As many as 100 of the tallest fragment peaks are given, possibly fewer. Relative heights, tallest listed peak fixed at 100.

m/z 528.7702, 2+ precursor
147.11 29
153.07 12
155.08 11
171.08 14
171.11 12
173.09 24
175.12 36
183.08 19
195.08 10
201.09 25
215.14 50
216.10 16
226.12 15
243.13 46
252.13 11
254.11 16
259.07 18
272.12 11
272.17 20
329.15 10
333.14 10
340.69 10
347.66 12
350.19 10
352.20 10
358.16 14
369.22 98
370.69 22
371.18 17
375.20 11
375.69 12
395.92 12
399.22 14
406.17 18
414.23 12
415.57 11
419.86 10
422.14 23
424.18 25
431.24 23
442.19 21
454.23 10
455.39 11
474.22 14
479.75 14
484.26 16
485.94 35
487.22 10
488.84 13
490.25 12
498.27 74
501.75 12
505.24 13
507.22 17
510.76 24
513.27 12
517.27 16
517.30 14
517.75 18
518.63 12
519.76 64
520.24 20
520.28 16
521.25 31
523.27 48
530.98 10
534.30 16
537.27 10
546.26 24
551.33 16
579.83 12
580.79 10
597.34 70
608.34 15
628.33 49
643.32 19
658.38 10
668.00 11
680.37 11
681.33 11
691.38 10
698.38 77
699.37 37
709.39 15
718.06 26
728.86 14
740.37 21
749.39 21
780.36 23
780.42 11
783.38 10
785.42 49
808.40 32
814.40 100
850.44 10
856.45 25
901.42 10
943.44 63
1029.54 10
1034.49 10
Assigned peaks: a2 at 173.09, y1 at 175.12, b2-H2O at 183.08, b2 at 201.09, b3-H2O at 254.11, b3 at 272.12, y2 at 272.17, y6-H2O(2+) at 340.69, y3-NH3 at 352.20, y3 at 369.22, b5-H2O at 442.19, y4 at 498.27, p-H2O(2+) at 519.76, y5 at 597.34, y6-H2O at 680.37, y6 at 698.38, y7 at 785.42, y8 at 856.45
Putative IDs:
- EAASTVEPPR	99%
Modifications: none | Calculated mass: 1055.5247 Da | Explained intensity: 30% | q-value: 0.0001 | Order not shown by the fragments: E1-A2

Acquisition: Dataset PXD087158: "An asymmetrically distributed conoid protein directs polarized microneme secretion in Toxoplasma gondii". Sample: Toxoplasma gondii ME49. Conditions of this sample: extract: streptavidin enrichment of biotinylated proteins, in-gel tryptic digest. Proteolysis was carried out with trypsin.